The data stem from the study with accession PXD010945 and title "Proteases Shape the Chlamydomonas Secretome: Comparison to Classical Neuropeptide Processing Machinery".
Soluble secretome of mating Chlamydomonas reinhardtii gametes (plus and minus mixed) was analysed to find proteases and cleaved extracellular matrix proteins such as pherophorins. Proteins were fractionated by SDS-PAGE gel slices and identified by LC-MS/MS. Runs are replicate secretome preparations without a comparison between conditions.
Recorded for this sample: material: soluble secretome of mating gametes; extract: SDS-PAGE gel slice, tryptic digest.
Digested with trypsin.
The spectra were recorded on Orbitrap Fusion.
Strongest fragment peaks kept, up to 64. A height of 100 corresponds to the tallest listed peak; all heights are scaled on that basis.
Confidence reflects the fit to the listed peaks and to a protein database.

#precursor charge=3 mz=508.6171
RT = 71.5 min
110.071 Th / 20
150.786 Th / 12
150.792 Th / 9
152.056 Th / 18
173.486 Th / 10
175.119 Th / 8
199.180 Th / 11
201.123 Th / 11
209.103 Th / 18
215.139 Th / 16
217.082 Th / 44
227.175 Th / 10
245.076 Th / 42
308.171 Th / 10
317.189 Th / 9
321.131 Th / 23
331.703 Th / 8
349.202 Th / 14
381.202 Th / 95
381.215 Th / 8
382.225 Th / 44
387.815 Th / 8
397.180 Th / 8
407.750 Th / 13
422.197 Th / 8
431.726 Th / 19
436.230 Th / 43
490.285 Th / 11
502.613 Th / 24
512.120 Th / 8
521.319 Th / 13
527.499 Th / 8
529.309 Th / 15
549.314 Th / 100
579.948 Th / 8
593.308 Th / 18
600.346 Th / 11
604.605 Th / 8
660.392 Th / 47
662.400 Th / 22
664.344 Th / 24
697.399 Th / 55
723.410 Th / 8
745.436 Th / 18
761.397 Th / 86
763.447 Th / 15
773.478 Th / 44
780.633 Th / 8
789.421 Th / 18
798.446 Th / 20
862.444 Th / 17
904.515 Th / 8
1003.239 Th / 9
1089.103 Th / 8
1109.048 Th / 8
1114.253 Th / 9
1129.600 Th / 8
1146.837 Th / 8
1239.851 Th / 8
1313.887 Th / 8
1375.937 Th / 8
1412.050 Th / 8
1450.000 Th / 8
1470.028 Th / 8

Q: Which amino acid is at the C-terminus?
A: Arginine (R)

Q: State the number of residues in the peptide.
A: The peptide has 14 residues.

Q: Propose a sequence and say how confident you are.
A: HAVQLLTPASM[Oxidation]LAR
Confidence: 0.99

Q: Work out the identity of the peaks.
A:
175.119 y1+
593.308 y5+
664.344 y6+
761.397 y7+
381.202 y7++
862.444 y8+
431.726 y8++
209.103 b2+
308.171 b3+
436.230 b4+
549.314 b5+
662.400 b6+
331.703 b6++
763.447 b7+
382.225 b7++
529.309 y5-CH4SO+
600.346 y6-CH4SO+
697.399 y7-CH4SO+
349.202 y7-CH4SO++
798.446 y8-CH4SO+
745.436 b7-H2O+
521.319 a5+
502.613 p-H2O+++
199.180 internal LL-CO
215.139 internal LT
227.175 internal LL
110.071 Imm-H